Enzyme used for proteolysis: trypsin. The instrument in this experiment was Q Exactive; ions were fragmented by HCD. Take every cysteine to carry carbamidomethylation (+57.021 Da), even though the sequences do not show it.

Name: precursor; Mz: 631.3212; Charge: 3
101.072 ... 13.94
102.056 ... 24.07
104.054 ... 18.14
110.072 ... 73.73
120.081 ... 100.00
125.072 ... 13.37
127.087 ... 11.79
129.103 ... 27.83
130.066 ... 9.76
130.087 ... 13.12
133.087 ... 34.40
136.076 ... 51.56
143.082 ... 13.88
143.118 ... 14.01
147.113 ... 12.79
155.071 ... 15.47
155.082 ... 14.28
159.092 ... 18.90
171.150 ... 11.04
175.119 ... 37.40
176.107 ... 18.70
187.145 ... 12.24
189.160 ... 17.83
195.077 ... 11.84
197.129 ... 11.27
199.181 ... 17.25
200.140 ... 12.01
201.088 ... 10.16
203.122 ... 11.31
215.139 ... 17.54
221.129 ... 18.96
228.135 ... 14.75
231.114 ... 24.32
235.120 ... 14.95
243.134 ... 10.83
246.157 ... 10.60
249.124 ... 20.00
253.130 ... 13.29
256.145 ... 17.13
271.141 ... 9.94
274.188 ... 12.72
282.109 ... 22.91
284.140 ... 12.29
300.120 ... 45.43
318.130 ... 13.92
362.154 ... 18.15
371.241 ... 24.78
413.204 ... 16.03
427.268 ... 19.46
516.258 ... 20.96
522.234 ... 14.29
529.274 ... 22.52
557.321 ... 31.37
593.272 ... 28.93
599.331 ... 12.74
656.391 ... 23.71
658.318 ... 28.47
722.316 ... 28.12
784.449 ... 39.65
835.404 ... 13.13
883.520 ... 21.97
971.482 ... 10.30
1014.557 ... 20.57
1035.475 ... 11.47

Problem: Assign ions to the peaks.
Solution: 175.119 y1 +R, 246.157 y2 +A, 522.234 y4 +EM[Oxidation], 593.272 y5 +A, 722.316 y6 +E, 835.404 y7 +I, 1035.475 y9 +AE, 318.130 b3 +[Acetyl]-SST, 529.274 y5-CH4SO, 658.318 y6-CH4SO, 971.482 y9-CH4SO, 300.120 b3-H2O, 413.204 b4-H2O, 102.056 a1, 427.268 int(LAK[GG]), 104.054 imm. M

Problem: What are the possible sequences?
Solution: [Acetyl]-SSTLAK[GG]IAEIEAEM[Oxidation]AR (99%)
Probably mixed in: FTMVQVWPVR, charge 2, m/z 631.84; its peaks: 249.124 b2, 274.188 y2, 371.241 y3, 557.321 y4, 656.391 y5, 784.449 y6, 883.520 y7, 1014.557 y8